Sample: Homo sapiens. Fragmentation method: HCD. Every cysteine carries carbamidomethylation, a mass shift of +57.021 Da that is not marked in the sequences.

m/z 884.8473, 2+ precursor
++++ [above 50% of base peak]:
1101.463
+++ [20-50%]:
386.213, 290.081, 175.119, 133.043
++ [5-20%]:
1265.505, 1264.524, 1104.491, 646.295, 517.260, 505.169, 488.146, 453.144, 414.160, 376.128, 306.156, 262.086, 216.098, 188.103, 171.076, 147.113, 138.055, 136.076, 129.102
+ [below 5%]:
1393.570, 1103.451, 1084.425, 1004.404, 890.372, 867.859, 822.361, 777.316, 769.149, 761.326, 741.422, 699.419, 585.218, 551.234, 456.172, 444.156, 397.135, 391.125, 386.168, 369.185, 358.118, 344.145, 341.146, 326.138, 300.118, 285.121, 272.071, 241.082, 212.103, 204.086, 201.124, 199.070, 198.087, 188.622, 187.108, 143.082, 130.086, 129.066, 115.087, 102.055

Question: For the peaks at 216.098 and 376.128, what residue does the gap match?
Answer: Delta = 160.030; match: cysteine (C) with carbamidomethylation (residue mass 160.031).

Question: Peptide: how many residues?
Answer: 14 residues in total.

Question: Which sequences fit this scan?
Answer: {"NTCEYPNEDEMPNR": "almost certain"}

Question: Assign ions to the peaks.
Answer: immonium E = 102.055 | immonium C(cam) = 133.043 | immonium Y = 136.076 | y1 = 175.119 | a2 = 188.103 | b2-18 = 198.087 | b2-17 = 199.070 | int. PN = 212.103 | b2 = 216.098 | int. TC = 262.086 | int. CE-18 = 272.071 | int. CE = 290.081 | int. PNE = 341.146 | b3-18 = 358.118 | y3-17 = 369.185 | b3 = 376.128 | y3 = 386.213 | int. TCE = 391.125 | int. CEY = 453.144 | int. PNED = 456.172 | b4-17 = 488.146 | b4 = 505.169 | y4 = 517.260 | y9^2 = 551.234 | int. PNEDE = 585.218 | y5 = 646.295 | y6 = 761.326 | y12^2 = 777.316 | y7 = 890.372 | y8 = 1004.404 | y9-17 = 1084.425 | y9 = 1101.463 | y10 = 1264.524 | y11 = 1393.570

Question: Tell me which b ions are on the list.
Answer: b2, b3 and b4.